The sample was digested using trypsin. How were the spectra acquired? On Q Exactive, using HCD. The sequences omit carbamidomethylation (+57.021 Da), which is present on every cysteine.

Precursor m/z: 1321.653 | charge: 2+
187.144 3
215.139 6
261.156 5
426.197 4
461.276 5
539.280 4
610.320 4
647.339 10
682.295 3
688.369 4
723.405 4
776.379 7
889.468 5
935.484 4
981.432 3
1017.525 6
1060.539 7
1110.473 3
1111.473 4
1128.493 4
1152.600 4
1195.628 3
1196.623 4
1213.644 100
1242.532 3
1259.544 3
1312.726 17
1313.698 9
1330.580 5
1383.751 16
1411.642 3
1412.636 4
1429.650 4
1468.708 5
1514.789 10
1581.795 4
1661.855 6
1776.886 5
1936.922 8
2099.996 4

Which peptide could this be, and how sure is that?
TLINTYCDFMAVPVQLEGETVNK (confidence 99%)

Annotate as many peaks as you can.
mz,ion
261.156,y2 +NK
461.276,y4 +TV
647.339,y6 +GE
776.379,y7 +E
889.468,y8 +L
1017.525,y9 +Q
1213.644,y11 +PV
1312.726,y12 +V
1383.751,y13 +A
1514.789,y14 +M
1661.855,y15 +F
1776.886,y16 +D
1936.922,y17 +C
2099.996,y18 +Y
215.139,b2 +TL
981.432,b8
1128.493,b9 +F
1259.544,b10 +M
1330.580,b11 +A
1429.650,b12 +V
1195.628,y11-H2O
1196.623,y11-NH3
688.369,b6-H2O
1111.473,b9-NH3
1411.642,b12-H2O
1412.636,b12-NH3
187.144,a2

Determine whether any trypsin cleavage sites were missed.
None were missed.

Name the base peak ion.
The m/z 1213.644 peak is y11, meaning the last 11 residues (PVQLEGETVNK), charge 1+.